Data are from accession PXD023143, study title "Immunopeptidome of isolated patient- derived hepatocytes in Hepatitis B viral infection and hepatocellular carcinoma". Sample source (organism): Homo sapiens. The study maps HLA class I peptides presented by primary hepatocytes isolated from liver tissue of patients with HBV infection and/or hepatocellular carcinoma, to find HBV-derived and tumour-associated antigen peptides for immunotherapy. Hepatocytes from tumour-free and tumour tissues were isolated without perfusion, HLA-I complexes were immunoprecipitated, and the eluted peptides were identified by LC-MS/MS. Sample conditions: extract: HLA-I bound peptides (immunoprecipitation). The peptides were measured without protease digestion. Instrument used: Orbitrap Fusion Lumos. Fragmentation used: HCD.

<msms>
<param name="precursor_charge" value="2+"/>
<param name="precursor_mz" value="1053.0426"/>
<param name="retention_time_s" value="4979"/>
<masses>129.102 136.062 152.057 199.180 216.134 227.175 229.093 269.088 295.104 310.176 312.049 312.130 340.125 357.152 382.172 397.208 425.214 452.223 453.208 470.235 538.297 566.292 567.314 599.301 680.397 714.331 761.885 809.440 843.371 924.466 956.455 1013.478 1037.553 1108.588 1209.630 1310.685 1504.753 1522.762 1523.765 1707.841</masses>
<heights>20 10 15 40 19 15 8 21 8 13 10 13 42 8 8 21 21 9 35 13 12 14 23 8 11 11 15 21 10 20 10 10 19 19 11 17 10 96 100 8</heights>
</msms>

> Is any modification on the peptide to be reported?
No modifications to list.

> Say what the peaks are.
1523.765 = y14+ isotope | 1522.762 = y14+ | 199.180 = a2+ | 567.314 = y5+ | 397.208 = y3+ | 809.440 = y7+ | 924.466 = y8+ | 1037.553 = y9+ | 216.134 = internal SK | 1108.588 = y10+ | 1310.685 = y12+ | 227.175 = b2+ | 761.885 = y14++ | 566.292 = b7-NH3+ | 310.176 = y2+ | 1209.630 = y11+ | 680.397 = y6+ | 1504.753 = y14-H2O+ | 229.093 = internal GNG | 1707.841 = y17+ | 599.301 = internal PDTTAL

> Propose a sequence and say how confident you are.
IIGNGGAPDTTALDELGLSKY
Certainty: confident, 99%

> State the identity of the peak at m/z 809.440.
The peak at m/z 809.440 is assigned to y7+, which represents the last 7 residues (ELGLSKY), charge 1+.

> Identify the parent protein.
Carbamoyl-phosphate synthase [ammonia], mitochondrial (CPS1, P31327), residues 100 to 120.